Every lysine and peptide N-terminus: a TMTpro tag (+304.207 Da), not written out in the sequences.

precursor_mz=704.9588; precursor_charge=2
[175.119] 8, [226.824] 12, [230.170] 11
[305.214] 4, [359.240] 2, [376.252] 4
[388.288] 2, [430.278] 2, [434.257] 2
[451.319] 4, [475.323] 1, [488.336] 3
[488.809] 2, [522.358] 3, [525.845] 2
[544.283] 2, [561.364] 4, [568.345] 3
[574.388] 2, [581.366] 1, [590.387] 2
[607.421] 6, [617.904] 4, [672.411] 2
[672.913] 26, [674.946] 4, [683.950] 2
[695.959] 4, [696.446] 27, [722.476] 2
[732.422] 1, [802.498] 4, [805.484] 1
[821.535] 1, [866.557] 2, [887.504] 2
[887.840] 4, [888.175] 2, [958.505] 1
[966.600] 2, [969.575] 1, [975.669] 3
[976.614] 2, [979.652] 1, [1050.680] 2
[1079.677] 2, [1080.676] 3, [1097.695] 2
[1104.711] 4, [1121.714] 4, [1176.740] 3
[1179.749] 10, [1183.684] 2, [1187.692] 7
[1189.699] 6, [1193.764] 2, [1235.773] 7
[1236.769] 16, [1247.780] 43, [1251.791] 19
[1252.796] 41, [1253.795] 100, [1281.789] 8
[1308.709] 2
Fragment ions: 175.12 y1, 359.24 y3, 430.28 y4, 975.67 y6, 488.34 y6^2+, 434.26 b1, 866.56 b2, 979.65 b3, 1050.68 b4, 525.85 b4^2+, 1121.71 b5, 561.36 b5^2+, 617.90 b6^2+, 695.96 prec-H2O^2+, 696.45 prec-NH3^2+, 305.21 tag ion
Candidate: EKLAALR
Certainty: 95%
Mods: only the fixed ones | Elemental formula: C51[13C]14H115N13[15N]4O16 | Calculated monoisotopic mass: 1407.9059 Da | Matched intensity: 16% | Cleavages seen: 6 of 6 | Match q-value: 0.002 | Observed mass: 1407.903 Da | Residues the ladder does not order: none

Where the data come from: enzyme=trypsin. Measurements were performed with Orbitrap Fusion Lumos as the instrument.